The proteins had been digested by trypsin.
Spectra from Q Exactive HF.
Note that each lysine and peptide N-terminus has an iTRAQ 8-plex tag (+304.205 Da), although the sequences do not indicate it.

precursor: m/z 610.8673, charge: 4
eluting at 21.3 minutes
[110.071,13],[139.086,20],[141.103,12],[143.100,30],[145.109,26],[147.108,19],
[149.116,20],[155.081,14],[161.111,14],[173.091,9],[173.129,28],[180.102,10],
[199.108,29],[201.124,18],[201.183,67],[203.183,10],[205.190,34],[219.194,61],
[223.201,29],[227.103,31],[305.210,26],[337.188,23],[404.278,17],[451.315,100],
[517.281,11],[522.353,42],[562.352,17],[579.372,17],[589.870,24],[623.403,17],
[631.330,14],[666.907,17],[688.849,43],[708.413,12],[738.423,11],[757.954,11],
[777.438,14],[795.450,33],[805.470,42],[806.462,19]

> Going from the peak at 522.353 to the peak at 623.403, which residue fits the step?
Measured gap 101.050 versus residue mass 101.048: a match to threonine (T).

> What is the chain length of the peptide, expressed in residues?
Peptide length = 15 residues.

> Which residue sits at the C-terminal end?
Residue: lysine (K).

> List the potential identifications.
VKVENPGLSIGDTAK (confidence 99%)

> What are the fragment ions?
305.210 -> intact tag, 404.278 -> b1, 451.315 -> y1, 522.353 -> y2, 589.870 -> b5^2, 623.403 -> y3, 666.907 -> b7^2, 738.423 -> y4, 757.954 -> b9-H2O^2, 777.438 -> y5-H2O, 795.450 -> y5